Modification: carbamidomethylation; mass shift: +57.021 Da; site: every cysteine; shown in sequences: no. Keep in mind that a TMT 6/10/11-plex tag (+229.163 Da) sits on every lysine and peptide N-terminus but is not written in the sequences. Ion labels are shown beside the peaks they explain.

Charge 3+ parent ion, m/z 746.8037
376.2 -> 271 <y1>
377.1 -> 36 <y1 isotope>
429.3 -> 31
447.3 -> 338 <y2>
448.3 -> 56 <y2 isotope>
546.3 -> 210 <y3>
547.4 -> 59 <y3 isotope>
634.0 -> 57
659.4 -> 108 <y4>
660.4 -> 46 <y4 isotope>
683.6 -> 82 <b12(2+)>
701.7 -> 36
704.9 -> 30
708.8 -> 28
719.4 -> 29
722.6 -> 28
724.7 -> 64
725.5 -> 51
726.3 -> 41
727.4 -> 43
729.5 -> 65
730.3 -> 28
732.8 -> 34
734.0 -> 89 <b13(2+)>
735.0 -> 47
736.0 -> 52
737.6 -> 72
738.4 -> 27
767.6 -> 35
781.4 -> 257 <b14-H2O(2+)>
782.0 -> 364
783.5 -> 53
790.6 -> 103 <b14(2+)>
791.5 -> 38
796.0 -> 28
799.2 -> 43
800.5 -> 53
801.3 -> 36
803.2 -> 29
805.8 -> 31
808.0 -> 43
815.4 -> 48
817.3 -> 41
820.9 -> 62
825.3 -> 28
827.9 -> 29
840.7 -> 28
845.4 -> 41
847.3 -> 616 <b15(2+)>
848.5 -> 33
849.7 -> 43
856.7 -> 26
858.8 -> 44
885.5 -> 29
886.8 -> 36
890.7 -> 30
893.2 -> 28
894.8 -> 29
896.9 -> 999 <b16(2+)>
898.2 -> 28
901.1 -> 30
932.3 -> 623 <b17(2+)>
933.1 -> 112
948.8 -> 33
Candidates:
  VLVCGAGPIGIVTLLVAK (confidence 0.90)
Precursor error: -2.6 ppm; Explained intensity: 63%; Backbone bonds with an ion: 6 of 17; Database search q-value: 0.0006; From protein: Sorbitol dehydrogenase (Sord, P27867); Position in protein: 176-193; Protein's organism: Rattus norvegicus; Neutral mass: 2237.389 Da; Order taken from the database: V1-V12

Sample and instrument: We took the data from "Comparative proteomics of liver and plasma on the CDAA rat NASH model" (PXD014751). The specimen is from Rattus norvegicus. Sample details: strain: Han Wistar (RjHan:WI); time: 12 weeks on diet; diet: CDAA and CSAA animals mixed in one TMT plex. Cleavage enzyme: trypsin. Precursors were fragmented using CID; instrument: Orbitrap Fusion Lumos. The fragment scans are low resolution (about ±0.5 m/z).